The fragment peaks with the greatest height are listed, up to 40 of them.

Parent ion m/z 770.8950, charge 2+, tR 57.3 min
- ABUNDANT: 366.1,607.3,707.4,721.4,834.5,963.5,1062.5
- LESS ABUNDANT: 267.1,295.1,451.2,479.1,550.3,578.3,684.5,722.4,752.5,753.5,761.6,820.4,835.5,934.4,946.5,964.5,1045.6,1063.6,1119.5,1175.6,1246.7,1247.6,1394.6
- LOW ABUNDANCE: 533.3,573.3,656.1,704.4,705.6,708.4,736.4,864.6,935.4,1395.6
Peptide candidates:
#1 MYAIVEINGQQFK - 0.99
Modifications: none
Theoretical neutral mass: 1539.7755 Da
Precursor mass error: -0.1 ppm
Share of listed intensity explained: 89%
Bonds covered: 12 of 12
Precursor neutral mass: 1539.775 Da
Order not fixed by the main ion series: none
Interpreted peaks: {"y4": 550.3, "y5": 607.3, "y6": 721.4, "y7": 834.5, "y8": 963.5, "y9": 1062.5, "y10": 1175.6, "y11": 1246.7, "y12 2+": 705.6, "b2": 295.1, "b3": 366.1, "b4": 479.1, "b5": 578.3, "b6": 707.4, "b7": 820.4, "b8": 934.4, "b10": 1119.5, "b11": 1247.6, "b12": 1394.6, "y4-NH3": 533.3, "y6-NH3": 704.4, "y8-NH3": 946.5, "y9-NH3": 1045.6, "a2": 267.1, "a4": 451.2, "b6 isotope": 708.4, "y6 isotope": 722.4, "y7 isotope": 835.5, "b8 isotope": 935.4, "y8 isotope": 964.5, "y9 isotope": 1063.6, "b12 isotope": 1395.6}

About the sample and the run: Proteins were proteolysed with trypsin. How were the spectra acquired? On LTQ Orbitrap Velos, using CID. Fragments were measured at unit resolution, so match them within 0.5 m/z.